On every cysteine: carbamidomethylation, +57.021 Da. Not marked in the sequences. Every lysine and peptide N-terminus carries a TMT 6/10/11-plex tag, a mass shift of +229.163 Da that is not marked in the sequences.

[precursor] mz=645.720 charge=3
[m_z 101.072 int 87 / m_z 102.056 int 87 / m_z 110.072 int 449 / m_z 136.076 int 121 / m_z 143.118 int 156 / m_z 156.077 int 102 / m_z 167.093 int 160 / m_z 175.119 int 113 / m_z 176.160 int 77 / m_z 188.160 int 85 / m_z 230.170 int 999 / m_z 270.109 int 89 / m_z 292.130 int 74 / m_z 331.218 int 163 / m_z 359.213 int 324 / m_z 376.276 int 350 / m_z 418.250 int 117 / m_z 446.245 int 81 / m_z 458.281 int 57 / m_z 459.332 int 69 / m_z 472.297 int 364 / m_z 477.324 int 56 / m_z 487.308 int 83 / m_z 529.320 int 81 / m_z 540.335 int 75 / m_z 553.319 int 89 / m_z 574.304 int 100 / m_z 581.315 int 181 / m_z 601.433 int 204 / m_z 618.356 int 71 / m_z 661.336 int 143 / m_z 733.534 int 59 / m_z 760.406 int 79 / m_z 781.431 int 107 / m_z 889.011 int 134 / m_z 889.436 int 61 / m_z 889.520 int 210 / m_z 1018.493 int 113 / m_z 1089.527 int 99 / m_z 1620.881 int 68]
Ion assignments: y(1) at 376.276; y(2) at 733.534; y(4)++ at 459.332; b(1) at 359.213; b(2) at 446.245; b(3) at 574.304; b(4) at 661.336; b(5) at 760.406; b(7) at 1018.493; b(8) at 1089.527; a(1) at 331.218; a(2) at 418.250; immonium Q at 101.072; immonium E at 102.056; whole tag at 230.170
Peptide candidates:
* ESQSVEEALKK, 0.99
Modified residues: only the fixed ones; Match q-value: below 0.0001; Species: Mus musculus; Neutral mass: 1934.138 Da; Residues whose order the peaks leave open: none

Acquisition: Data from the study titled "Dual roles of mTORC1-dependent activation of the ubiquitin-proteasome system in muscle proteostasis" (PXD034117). Material from Mus musculus was analysed. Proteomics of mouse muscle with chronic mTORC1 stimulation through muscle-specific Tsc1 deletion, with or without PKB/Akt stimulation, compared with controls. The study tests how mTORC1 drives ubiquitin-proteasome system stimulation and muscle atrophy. Experimental condition: material: skeletal muscle. The digest was prepared with trypsin. MS instrument: Q Exactive HF.